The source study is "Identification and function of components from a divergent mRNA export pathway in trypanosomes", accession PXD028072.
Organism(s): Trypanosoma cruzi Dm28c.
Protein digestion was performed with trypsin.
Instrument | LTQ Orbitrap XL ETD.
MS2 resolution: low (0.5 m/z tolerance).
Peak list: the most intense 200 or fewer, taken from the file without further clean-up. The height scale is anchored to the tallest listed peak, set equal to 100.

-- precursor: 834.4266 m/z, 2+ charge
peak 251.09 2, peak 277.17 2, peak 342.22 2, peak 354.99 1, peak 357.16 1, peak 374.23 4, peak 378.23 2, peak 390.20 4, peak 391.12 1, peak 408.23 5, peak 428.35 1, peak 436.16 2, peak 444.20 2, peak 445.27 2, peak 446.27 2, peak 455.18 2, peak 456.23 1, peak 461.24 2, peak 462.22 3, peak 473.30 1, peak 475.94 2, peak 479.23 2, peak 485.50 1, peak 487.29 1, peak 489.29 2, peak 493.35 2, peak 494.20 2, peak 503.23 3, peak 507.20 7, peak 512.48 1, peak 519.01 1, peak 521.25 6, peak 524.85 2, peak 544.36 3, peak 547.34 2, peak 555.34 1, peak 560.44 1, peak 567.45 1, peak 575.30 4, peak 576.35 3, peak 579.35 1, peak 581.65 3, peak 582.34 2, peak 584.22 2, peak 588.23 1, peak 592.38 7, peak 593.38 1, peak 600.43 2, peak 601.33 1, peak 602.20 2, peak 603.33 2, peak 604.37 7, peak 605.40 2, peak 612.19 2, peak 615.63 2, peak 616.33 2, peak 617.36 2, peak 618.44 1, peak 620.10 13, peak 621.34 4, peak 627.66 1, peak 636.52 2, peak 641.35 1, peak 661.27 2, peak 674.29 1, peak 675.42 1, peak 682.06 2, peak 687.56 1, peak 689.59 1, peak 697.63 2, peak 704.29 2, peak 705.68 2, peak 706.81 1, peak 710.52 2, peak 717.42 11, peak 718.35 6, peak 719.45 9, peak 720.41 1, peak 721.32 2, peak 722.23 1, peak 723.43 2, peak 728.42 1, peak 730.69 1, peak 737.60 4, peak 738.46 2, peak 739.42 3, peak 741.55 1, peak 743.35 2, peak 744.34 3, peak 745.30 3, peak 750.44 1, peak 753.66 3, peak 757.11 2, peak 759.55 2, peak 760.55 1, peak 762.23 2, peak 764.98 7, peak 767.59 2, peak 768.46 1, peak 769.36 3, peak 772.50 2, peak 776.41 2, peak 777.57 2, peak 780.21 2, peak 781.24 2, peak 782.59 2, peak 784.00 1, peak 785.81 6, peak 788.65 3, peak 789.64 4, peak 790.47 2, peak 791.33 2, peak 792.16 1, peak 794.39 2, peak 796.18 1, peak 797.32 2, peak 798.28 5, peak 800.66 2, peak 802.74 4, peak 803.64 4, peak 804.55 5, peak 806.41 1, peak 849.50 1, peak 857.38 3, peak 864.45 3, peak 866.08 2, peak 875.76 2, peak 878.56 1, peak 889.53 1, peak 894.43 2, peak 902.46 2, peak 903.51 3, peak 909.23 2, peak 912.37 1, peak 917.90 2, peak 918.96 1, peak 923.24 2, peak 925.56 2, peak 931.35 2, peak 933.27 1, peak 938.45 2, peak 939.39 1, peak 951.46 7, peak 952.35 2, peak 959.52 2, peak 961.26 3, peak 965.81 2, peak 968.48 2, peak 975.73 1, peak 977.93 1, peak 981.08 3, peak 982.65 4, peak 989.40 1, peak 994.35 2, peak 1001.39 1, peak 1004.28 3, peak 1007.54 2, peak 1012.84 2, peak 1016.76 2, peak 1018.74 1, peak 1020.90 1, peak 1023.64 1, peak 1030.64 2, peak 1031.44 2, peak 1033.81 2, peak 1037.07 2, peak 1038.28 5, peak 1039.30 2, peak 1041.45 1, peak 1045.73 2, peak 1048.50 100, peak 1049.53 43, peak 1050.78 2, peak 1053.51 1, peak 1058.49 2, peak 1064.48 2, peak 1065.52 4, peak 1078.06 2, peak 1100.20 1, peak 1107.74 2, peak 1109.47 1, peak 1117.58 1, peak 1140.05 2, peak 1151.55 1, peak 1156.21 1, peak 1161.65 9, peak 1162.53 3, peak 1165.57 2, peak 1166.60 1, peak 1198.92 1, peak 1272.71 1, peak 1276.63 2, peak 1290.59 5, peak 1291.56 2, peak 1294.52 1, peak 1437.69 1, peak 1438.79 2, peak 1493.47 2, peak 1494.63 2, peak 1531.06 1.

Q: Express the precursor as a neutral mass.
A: The neutral mass is 1666.839 Da, from (m/z − 1.00728) × 2.

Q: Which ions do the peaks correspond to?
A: y(3) at 374.23 | y(4) at 503.23 | y(5) at 604.37 | y(7) at 864.45 | y(9) at 1048.50 | y(10) at 1161.65 | y(11) at 1290.59 | y(12)(2+) at 719.45 | b(4) at 507.20 | b(10) at 1165.57 | b(11)-18 at 1276.63 | a(5) at 592.38 | y(6) or b(6) at 717.42 | y(5) isotope at 605.40 | y(9) isotope at 1049.53 | y(10) isotope at 1162.53 | b(10) isotope at 1166.60 | y(11) isotope at 1291.56

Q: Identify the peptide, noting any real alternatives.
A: {"VMFELPSFLTEAQR": 0.99}

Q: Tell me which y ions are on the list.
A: y3, y4, y5, y7, y9, y10, y11 and y12.

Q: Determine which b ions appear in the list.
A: b4 and b10.

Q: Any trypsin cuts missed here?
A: No.

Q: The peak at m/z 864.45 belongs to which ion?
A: m/z 864.45 is identified as y(7), representing the last 7 residues (FLTEAQR), charge 1+.